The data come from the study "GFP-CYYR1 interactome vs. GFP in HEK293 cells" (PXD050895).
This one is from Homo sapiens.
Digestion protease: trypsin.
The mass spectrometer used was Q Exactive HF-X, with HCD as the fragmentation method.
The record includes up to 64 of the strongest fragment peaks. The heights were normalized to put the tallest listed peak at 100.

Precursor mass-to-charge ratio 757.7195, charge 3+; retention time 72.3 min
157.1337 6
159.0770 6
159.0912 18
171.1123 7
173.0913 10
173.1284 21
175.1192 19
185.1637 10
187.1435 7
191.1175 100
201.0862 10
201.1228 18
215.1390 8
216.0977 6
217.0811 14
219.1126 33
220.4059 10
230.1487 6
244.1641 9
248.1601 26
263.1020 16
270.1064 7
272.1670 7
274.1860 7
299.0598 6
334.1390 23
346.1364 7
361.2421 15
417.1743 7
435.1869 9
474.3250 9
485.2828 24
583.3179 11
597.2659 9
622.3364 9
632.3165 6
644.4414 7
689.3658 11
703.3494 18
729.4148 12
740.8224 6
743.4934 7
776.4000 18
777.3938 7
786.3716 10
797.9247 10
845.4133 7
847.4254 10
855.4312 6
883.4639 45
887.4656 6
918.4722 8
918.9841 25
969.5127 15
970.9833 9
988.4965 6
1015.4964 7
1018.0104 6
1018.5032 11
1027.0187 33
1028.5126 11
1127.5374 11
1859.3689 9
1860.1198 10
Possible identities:
1. AFDTAGNGYCRSEGVVAVLLTK (0.90)
PTMs: none | Calculated monoisotopic mass: 2270.1365 Da | Error: +0.1 ppm | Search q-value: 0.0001 | Protein match: Fatty acid synthase (FASN, P49327) | Protein positions: 214-235 | Protein's organism: Homo sapiens | Order not fixed by the main ion series: A1-F2, G6-N7, G8-V15, V16-V18, T21-K22
Matched peaks:
157.1337 6 ?
159.0770 6 ?
159.0912 18 ?
171.1123 7 int(VA)
173.0913 10 int(TA)
173.1284 21 ?
175.1192 19 ?
185.1637 10 ?
187.1435 7 int(LT-CO)
191.1175 100 a2
201.0862 10 ?
201.1228 18 ?
215.1390 8 int(LT)
216.0977 6 ?
217.0811 14 int(DT)
219.1126 33 b2
220.4059 10 ?
230.1487 6 y2-H2O
244.1641 9 ?
248.1601 26 y2
263.1020 16 int(FD)
270.1064 7 ?
272.1670 7 ?
274.1860 7 ?
299.0598 6 ?
334.1390 23 b3
346.1364 7 ?
361.2421 15 y3
417.1743 7 b4-H2O
435.1869 9 b4
474.3250 9 y4
485.2828 24 ?
583.3179 11 ?
597.2659 9 ?
622.3364 9 ?
632.3165 6 ?
644.4414 7 ?
689.3658 11 ?
703.3494 18 ?
729.4148 12 ?
740.8224 6 ?
743.4934 7 y7
776.4000 18 ?
777.3938 7 ?
786.3716 10 ?
797.9247 10 y15(2+)
845.4133 7 ?
847.4254 10 ?
855.4312 6 ?
883.4639 45 y17(2+)
887.4656 6 ?
918.4722 8 ?
918.9841 25 y18(2+)
969.5127 15 y19(2+)
970.9833 9 ?
988.4965 6 ?
1015.4964 7 ?
1018.0104 6 y20-H2O(2+)
1018.5032 11 y20-NH3(2+)
1027.0187 33 y20(2+)
1028.5126 11 ?
1127.5374 11 ?
1859.3689 9 ?
1860.1198 10 ?